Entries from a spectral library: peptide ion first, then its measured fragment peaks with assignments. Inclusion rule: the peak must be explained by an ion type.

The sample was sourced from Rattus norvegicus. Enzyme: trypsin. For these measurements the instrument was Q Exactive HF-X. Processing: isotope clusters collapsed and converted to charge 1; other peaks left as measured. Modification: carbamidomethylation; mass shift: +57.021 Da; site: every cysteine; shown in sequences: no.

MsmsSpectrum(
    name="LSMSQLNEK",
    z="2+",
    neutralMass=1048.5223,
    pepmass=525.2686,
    msms={101.072: (26, "imm Q"), 102.055: (11, "imm E"), 104.054: (96, "imm M"), 129.102: (24, "y1-H2O+"), 130.086: (11, "y1-NH3+"), 147.113: (28, "y1+"), 173.129: (77, "a2+"), 183.112: (9, "b2-H2O+"), 191.084: (28, "int SM-CO"), 201.124: (50, "b2+"), 216.098: (36, "int SQ"), 219.079: (20, "int SM"), 242.148: (8, "int QL"), 244.093: (13, "int NE"), 258.147: (18, "y2-H2O+"), 276.155: (14, "y2+"), 314.152: (6, "b3-H2O+"), 373.173: (24, "y3-NH3+"), 390.199: (66, "y3+"), 460.223: (6, "int MSQL"), 486.262: (8, "y4-NH3+"), 503.287: (48, "y4+"), 613.327: (6, "y5-H2O+"), 614.304: (16, "y5-NH3+"), 631.332: (10, "y5+"), 700.356: (7, "y6-H2O+"), 701.349: (8, "y6-NH3+"), 718.371: (100, "y6+"), 832.395: (6, "y7-NH3+"), 849.416: (56, "y7+"), 918.430: (11, "y8-H2O+"), 919.417: (8, "y8-NH3+"), 936.443: (61, "y8+")}
)
Estimated confidence: 99%

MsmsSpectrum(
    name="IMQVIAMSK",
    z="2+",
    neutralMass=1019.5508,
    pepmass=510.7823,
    msms={101.072: (29, "imm Q"), 104.053: (31, "imm M"), 129.102: (21, "y1-H2O+"), 130.086: (7, "y1-NH3+"), 147.113: (16, "y1+"), 185.129: (6, "int IA"), 185.166: (4, "int VI-CO"), 213.162: (7, "int VI"), 216.135: (9, "y2-H2O+"), 217.137: (100, "a2+"), 234.145: (37, "y2+"), 245.130: (14, "b2+"), 260.107: (25, "int MQ"), 284.197: (15, "int VIA"), 290.120: (3, "int AMS"), 359.177: (12, "int MQV"), 365.185: (29, "y3+"), 373.190: (10, "b3+"), 412.256: (11, "int QVIA"), 436.223: (52, "y4+"), 472.260: (4, "b4+"), 549.307: (39, "y5+"), 648.373: (33, "y6+"), 758.421: (13, "y7-H2O+"), 759.412: (25, "y7-NH3+"), 776.434: (27, "y7+"), 907.480: (16, "y8+")}
)
Estimated confidence: 99%

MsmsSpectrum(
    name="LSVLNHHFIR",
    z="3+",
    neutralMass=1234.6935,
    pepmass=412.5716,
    msms={110.072: (53, "imm H"), 112.088: (7, "imm R-NH3"), 120.081: (43, "imm F"), 158.093: (10, "y1-NH3+"), 159.113: (62, "int SV-CO"), 173.129: (32, "a2+"), 175.119: (100, "y1+"), 183.112: (9, "b2-H2O+"), 185.165: (26, "int VL-CO"), 187.109: (31, "int SV"), 201.123: (13, "b2+"), 213.160: (6, "int VL"), 228.133: (6, "int LN"), 252.107: (10, "int NH"), 285.133: (9, "int HF"), 288.204: (14, "y2+"), 403.705: (9, "y6-NH3++"), 435.272: (37, "y3+"), 468.761: (12, "y7++"), 518.289: (7, "y8++"), 561.814: (8, "y9++"), 572.330: (93, "y4+"), 692.361: (67, "y5-NH3+"), 709.389: (75, "y5+"), 823.432: (40, "y6+"), 919.489: (20, "y7-NH3+"), 936.514: (32, "y7+")}
)
Estimated confidence: 99%

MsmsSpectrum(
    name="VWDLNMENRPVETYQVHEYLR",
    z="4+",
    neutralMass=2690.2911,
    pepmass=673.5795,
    msms={101.072: (17, "imm Q"), 102.056: (9, "imm E"), 104.054: (7, "imm M"), 110.072: (31, "imm H"), 136.076: (55, "imm Y"), 159.092: (52, "imm W"), 175.119: (29, "y1+"), 201.124: (70, "int DL-CO"), 228.134: (8, "int LN"), 229.119: (20, "int DL"), 258.161: (49, "a2+"), 286.154: (26, "b2+"), 302.113: (23, "int WD"), 343.160: (14, "int DLN"), 401.184: (17, "b3+"), 451.269: (18, "y3+"), 464.240: (6, "y7-NH3++"), 580.310: (34, "y4+"), 717.369: (100, "y5+"), 816.440: (32, "y6+"), 902.468: (11, "y14++"), 927.471: (6, "y7-NH3+"), 944.495: (27, "y7+"), 1032.501: (15, "y16++"), 1107.564: (15, "y8+"), 1208.597: (10, "y9+"), 1932.972: (27, "y15+"), 2161.029: (11, "y17-NH3+"), 2178.053: (58, "y17+")}
)
Estimated confidence: 99%

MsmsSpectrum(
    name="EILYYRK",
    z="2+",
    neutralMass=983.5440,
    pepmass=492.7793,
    msms={102.056: (19, "a1+"), 129.102: (33, "y1-H2O+"), 130.086: (20, "y1-NH3+"), 136.075: (40, "imm Y"), 147.113: (35, "y1+"), 215.139: (100, "a2+"), 243.135: (18, "b2+"), 286.189: (8, "y2-NH3+"), 449.249: (10, "y3-NH3+"), 466.278: (34, "y3+"), 483.236: (8, "int YYR"), 612.316: (8, "y4-NH3+"), 629.345: (83, "y4+"), 742.426: (66, "y5+")}
)
Estimated confidence: 95%

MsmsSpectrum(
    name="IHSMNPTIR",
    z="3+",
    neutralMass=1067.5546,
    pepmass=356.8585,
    msms={104.053: (8, "imm M"), 110.072: (79, "imm H"), 112.087: (11, "imm R-NH3"), 158.092: (18, "y1-NH3+"), 175.119: (100, "y1+"), 223.156: (13, "a2+"), 243.656: (23, "y4++"), 251.152: (67, "b2+"), 288.204: (34, "y2+"), 338.183: (68, "b3+"), 389.252: (41, "y3+"), 468.296: (22, "y4-H2O+"), 486.304: (44, "y4+")}
)
Estimated confidence: 99%